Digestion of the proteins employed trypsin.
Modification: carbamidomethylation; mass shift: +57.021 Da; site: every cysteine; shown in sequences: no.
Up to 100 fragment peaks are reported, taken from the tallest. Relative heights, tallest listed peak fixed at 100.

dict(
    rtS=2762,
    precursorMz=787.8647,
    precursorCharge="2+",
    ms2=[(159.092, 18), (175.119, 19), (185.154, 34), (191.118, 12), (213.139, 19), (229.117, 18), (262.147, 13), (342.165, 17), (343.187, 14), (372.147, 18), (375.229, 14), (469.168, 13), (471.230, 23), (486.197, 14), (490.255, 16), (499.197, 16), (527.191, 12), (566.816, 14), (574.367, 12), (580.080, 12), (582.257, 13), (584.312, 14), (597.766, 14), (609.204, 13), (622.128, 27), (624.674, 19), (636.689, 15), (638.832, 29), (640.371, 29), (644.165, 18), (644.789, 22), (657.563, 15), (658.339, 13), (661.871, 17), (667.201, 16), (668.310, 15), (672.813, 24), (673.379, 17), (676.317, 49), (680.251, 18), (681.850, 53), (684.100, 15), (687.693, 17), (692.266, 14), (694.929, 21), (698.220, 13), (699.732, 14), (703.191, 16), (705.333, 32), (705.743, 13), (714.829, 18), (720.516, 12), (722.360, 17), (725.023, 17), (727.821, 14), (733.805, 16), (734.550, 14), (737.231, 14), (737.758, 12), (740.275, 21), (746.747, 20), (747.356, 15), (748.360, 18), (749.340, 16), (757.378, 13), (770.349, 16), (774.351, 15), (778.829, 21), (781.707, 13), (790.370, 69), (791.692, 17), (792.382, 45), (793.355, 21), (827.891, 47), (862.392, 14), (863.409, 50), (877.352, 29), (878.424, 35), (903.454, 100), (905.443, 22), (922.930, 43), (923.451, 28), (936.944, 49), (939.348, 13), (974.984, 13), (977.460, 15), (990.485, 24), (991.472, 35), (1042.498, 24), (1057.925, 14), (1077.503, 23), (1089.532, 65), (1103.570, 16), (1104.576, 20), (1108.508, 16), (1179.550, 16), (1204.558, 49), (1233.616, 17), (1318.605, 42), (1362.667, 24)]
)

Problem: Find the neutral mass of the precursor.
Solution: Evaluating 2 × (m/z − 1.00728) gives 1573.715 Da.

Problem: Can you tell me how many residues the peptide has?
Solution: Residues: 14.

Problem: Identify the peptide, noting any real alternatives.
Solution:
#1 GAQNDWLNGEDLSR: 0.99

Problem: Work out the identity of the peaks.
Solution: y1 = 175.119, y2 = 262.147, y3 = 375.229, y4 = 490.255, y6 = 676.317, y7 = 790.370, y8 = 903.454, y9 = 1089.532, y10 = 1204.558, y11 = 1318.605, b5 = 486.197, y12-H2O^2+ = 714.829, b5-NH3 = 469.168, immonium W = 159.092